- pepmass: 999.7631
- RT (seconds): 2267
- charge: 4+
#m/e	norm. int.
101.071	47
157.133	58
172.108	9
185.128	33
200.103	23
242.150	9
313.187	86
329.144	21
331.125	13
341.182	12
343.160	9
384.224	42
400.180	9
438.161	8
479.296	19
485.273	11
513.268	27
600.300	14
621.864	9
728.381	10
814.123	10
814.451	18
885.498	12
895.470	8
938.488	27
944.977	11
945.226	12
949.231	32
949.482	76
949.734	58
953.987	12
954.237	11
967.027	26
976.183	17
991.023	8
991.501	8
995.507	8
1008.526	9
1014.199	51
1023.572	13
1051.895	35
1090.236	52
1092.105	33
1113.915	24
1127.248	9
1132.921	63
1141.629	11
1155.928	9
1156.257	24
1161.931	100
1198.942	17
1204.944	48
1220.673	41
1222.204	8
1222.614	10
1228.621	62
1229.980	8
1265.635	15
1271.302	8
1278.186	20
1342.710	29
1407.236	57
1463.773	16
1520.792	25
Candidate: AIQAESGADINIEEDGTVHIYAAKQEGLDRALELVTR
Confidence: almost certain, 99%
Mods: none
Formula: C171H279N49O61
Precursor error: -0.1 ppm
Bonds covered: 22 of 36
Species: Akkermansia muciniphila
Fragment ions:
101.071,immonium Q
157.133,a2
172.108,int. QA-CO
185.128,b2
200.103,int. QA
242.150,int. IQ
313.187,b3
329.144,int. QAE
331.125,int. SGAD
343.160,int. DIN
384.224,b4
479.296,y8^2
485.273,a5
513.268,b5
600.300,b6
621.864,y11^2
814.123,y22^3
814.451,y14^2
885.498,y16^2
895.470,y24^3
938.488,y25^3
967.027,y17^2
976.183,y26^3
995.507,precursor-NH3^4
1014.199,y27^3
1023.572,y18^2
1051.895,y28^3
1090.236,y29^3
1092.105,y19^2
1113.915,y30^3
1132.921,y31^3
1141.629,y20^2
1161.931,y32^3
1204.944,y33^3
1220.673,y22^2
1228.621,y34^3
1271.302,y35^3
1278.186,y23^2
1342.710,y24^2
1407.236,y25^2
1463.773,y26^2
1520.792,y27^2

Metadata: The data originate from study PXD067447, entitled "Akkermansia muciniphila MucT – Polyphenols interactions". The biological material was derived from Akkermansia muciniphila ATCC BAA-835. Sample details: strain: MucT (ATCC BAA-835); material: cells; medium: basal medium; treatment: vehicle control; time: 21 h. The enzyme used for digestion was trypsin. Setup: Orbitrap Exploris 480, HCD.